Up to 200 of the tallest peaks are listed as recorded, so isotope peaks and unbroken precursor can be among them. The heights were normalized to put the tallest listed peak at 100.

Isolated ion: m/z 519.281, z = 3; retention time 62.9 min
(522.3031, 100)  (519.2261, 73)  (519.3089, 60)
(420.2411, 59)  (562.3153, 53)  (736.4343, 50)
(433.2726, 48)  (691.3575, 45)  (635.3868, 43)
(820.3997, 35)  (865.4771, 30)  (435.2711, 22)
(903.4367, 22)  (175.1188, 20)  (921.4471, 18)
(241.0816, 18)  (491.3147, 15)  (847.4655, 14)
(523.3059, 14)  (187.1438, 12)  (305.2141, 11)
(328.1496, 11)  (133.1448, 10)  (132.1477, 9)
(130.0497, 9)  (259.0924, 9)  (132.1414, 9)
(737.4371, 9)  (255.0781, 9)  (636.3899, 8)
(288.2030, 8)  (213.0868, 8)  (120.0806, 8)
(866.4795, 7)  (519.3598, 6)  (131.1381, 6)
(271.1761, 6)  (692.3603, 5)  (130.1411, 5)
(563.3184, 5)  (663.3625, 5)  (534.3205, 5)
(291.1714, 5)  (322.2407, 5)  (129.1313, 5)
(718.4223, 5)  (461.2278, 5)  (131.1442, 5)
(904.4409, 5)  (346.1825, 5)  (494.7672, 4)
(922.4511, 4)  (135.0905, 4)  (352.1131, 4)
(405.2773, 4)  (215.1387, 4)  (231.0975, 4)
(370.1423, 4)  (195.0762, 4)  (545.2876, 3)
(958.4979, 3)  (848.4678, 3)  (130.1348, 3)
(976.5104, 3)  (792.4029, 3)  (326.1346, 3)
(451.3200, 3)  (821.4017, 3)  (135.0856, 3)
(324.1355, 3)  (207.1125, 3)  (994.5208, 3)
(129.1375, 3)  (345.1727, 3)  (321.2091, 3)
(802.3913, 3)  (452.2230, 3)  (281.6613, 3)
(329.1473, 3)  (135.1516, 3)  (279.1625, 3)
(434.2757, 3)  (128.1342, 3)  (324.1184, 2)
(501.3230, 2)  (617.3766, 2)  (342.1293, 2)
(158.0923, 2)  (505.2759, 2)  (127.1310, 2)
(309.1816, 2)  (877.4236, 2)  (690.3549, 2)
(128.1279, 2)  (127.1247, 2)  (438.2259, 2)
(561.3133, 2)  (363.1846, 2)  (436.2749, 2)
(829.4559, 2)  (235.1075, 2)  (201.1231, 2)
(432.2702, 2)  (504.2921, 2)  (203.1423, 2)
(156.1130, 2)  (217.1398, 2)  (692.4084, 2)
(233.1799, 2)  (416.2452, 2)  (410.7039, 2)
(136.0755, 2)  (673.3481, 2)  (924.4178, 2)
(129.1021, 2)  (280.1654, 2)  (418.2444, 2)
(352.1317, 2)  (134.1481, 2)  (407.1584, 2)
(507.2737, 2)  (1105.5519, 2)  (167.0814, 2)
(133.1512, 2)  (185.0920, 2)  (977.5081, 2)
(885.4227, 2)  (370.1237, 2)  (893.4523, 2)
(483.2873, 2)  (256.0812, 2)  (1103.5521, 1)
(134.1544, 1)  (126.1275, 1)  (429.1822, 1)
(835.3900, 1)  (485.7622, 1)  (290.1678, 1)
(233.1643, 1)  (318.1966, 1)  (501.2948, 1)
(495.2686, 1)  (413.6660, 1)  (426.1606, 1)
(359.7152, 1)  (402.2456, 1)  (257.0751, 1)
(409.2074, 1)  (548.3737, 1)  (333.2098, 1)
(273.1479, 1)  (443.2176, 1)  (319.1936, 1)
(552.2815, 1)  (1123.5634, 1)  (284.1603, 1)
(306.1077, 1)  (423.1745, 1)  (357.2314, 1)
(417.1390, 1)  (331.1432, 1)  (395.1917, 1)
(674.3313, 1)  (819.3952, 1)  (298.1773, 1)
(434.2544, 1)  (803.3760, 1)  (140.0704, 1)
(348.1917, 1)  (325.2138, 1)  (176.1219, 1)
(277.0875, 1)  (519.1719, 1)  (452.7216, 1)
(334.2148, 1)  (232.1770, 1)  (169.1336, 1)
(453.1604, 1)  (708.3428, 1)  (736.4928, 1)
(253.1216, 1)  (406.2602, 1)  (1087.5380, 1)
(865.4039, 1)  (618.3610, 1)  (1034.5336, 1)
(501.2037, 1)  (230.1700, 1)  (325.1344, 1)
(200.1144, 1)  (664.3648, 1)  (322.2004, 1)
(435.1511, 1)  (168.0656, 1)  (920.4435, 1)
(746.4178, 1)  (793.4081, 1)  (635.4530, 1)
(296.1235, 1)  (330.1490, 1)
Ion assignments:
175.12	y1 +R
288.20	y2 +I
435.27	y3 +F
522.30	y4 +S
635.39	y5 +L
318.20	y5(2+)
736.43	y6 +T
865.48	y7 +E
994.52	y8 +E
1123.56	y9 +E
433.27	b1 +(tmtpro)-Q
562.32	b2 +E
691.36	b3 +E
820.40	b4 +E
921.45	b5 +T
1034.53	b6 +L
158.09	y1-17
271.18	y2-17
418.24	y3-17
504.29	y4-18
505.28	y4-17
617.38	y5-18
618.36	y5-17
718.42	y6-18
359.72	y6-18(2+)
847.47	y7-18
976.51	y8-18
1105.55	y9-18
545.29	b2-17
673.35	b3-18
674.33	b3-17
802.39	b4-18
803.38	b4-17
903.44	b5-18
1103.55	b7-18
405.28	a1
534.32	a2
663.36	a3
792.40	a4
893.45	a5
187.14	int TL-28
201.12	int LS
207.11	int SF-28
213.09	int ET-18
215.14	int TL
231.10	int ET
235.11	int SF
241.08	int EE-18
259.09	int EE
348.19	int LSF
120.08	Imm-F
305.21	whole tag
126.13	reporter ion
127.12	reporter ion
127.13	reporter ion
128.13	reporter ion
128.13	reporter ion
129.13	reporter ion
129.14	reporter ion
130.13	reporter ion
130.14	reporter ion
131.14	reporter ion
131.14	reporter ion
132.14	reporter ion
132.15	reporter ion
133.14	reporter ion
133.15	reporter ion
134.15	reporter ion
134.15	reporter ion
135.15	reporter ion
176.12	y1 M+1
434.28	b1 M+1
436.27	y3 M+1
523.31	y4 M+1
563.32	b2 M+1
636.39	y5 M+1
664.36	a3 M+1
692.36	b3 M+1
737.44	y6 M+1
793.41	a4 M+1
821.40	b4 M+1
848.47	y7-18 M+1
866.48	y7 M+1
904.44	b5-18 M+1
922.45	b5 M+1
977.51	y8-18 M+1
Candidate: (tmtpro)-QEEETLSFIR
Conf.: 99%
Elemental formula: C62[13C]7H111N15[15N]2O23 | Monoisotopic mass: 1554.8214 Da | Intensity explained: 65% | Bonds covered: 9 of 9 | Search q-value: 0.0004 | Precursor neutral mass: 1554.821 Da | Order not shown by the fragments: none

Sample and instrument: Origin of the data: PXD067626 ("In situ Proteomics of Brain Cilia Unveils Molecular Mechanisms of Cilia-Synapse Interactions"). The sample is from Mus musculus. Sample conditions: extract: streptavidin-enriched biotinylated proteins; fraction: fraction 2. Protein digestion was performed with trypsin. The experiment used HCD for fragmentation.